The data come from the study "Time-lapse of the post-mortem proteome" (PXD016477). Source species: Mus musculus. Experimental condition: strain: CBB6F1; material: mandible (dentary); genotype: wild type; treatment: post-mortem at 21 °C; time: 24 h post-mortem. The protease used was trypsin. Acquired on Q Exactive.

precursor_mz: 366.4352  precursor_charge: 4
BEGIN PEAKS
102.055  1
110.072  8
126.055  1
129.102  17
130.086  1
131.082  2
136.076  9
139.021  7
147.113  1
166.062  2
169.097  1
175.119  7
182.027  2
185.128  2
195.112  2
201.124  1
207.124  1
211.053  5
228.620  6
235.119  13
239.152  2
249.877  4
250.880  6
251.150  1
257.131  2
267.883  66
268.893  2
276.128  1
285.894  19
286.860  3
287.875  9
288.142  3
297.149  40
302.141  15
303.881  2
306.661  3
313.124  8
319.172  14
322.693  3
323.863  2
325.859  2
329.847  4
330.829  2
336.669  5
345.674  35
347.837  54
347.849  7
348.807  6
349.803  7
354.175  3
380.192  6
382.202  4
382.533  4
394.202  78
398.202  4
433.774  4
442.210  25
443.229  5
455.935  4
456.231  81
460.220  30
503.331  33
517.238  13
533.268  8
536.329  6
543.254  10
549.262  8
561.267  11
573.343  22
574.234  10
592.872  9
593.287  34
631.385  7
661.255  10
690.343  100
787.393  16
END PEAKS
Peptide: EGKYTPPPHHSGR
Confidence: 0.99
PTMs: none
Theoretical neutral mass: 1461.7113 Da
Mass error: +0.3 ppm
Taxon: Mus musculus
Order taken from the database: E1-P6, S11-G12
Ions assigned: y6 at 690.34 | y4 at 456.23 | y7^2 at 394.20 | y5^2 at 297.15 | y6^2 at 345.67 | y5 at 593.29 | b4-H2O at 460.22 | y7 at 787.39 | y3-NH3 at 302.14 | y3 at 319.17 | internal-PH at 235.12 | b5-H2O at 561.27 | Y immonium at 136.08 | H immonium at 110.07 | y1 at 175.12 | y4^2 at 228.62 | y6-H2O^2 at 336.67 | y5-H2O^2 at 288.14 | internal-PP at 195.11 | internal-PH-CO at 207.12 | a1 at 102.06